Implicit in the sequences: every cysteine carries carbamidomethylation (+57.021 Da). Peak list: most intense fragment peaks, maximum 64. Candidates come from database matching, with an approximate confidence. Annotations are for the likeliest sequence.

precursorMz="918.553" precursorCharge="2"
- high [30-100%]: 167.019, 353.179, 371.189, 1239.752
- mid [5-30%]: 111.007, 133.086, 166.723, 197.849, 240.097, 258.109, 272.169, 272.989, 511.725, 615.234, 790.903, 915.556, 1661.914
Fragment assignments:
ion	m/z
y8	915.556
y11	1239.752
b2	258.109
b3	371.189
b2-H2O	240.097
b3-H2O	353.179
Best candidate: EQLIIPQVPLFNILAK
Probability correct: 90%
Also possible: none found
Modifications: none | Formula: C88H146N20O22 | Calculated monoisotopic mass: 1835.0921 Da | Bonds covered: 4 of 15 | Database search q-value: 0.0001 | From protein: Ubiquitin carboxyl-terminal hydrolase 39 (USP39, Q53GS9) | Residues: 406-421 | Taxon: Homo sapiens

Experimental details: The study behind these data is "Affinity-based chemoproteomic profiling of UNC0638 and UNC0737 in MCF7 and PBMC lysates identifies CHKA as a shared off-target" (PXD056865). The sample originates from Homo sapiens. The sample: strain: peripheral blood mononuclear cells; material: whole cell lysate; extract: affinity pull-down on immobilised UNC0965 (biotinylated UNC0638). The digesting enzyme was trypsin. MS instrument: Q Exactive. Where isotope peaks gave a fragment's charge, it was converted to its singly charged m/z.